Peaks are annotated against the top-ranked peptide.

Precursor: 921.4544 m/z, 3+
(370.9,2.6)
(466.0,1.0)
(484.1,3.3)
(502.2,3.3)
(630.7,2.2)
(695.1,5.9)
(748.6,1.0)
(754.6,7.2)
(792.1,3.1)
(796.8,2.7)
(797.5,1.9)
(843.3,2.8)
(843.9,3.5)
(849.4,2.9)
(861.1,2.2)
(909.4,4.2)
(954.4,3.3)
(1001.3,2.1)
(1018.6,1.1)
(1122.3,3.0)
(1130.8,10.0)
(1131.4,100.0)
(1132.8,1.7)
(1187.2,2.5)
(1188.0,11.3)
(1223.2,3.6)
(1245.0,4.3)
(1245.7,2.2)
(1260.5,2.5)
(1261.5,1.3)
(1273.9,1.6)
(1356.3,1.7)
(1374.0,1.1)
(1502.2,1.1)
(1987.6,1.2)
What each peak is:
- 1188.0: b21 2+ or y20 2+
- 1130.8: b20 2+ or y19 2+
- 754.6: y19 3+
- 695.1: y12 2+
- 1245.0: b22 2+
- 1223.2: y21 2+
- 954.4: y16 2+
- 849.4: y22 3+
- 796.8: y14 2+
- 1260.5: y11
- 861.1: y15 2+
- 1261.5: y11 isotope
Leading candidate: ESTALPQEWQGFKPGTWTESIDVR - confident, 99%
Modified residues: none
Chemical formula: C124H184N32O40
Calculated mass: 2761.3348 Da
Mass error: +2.4 ppm
Backbone bonds with an ion: 9 of 23
Taxon: Akkermansia muciniphila

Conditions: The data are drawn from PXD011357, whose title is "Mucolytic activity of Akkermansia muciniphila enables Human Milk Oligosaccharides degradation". Sample origin: Akkermansia muciniphila ATCC BAA-835. Experimental condition: strain: Muc T (ATCC BAA-835); material: cells; genotype: wild type; medium: basal medium with 0.5% purified mucin; time: 15 h. The protease here was trypsin. Instrument: LTQ Orbitrap (fragmentation by CID). The fragment scans are low resolution (about ±0.5 m/z).